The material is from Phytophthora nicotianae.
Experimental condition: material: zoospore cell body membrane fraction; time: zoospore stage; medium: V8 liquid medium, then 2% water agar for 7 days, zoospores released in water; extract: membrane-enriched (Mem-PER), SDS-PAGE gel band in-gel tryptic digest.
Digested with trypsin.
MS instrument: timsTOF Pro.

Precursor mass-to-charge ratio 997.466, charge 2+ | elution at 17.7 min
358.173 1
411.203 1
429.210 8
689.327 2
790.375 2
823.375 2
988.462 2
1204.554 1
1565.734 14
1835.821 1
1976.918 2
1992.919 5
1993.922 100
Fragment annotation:
1204.554 y11
358.173 b4
429.210 b5 +A
689.327 b7 +PY
790.375 b8 +T
411.203 b5-H2O
988.462 p-H2O^2
1993.922 p
Leading candidate: TGQAAPYTGTSC[+57.0215]SSTLTYK
How sure: 0.90
Mods: carbamidomethylation on C12 | Molecular formula: C84H132N22O32S | Theoretical neutral mass: 1992.9099 Da | Matched intensity: 83% | Bond coverage: 4 of 18 | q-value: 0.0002 | Observed mass: 1992.917 Da | Order not fixed by the main ion series: T1-A4, P6-Y7, G9-K19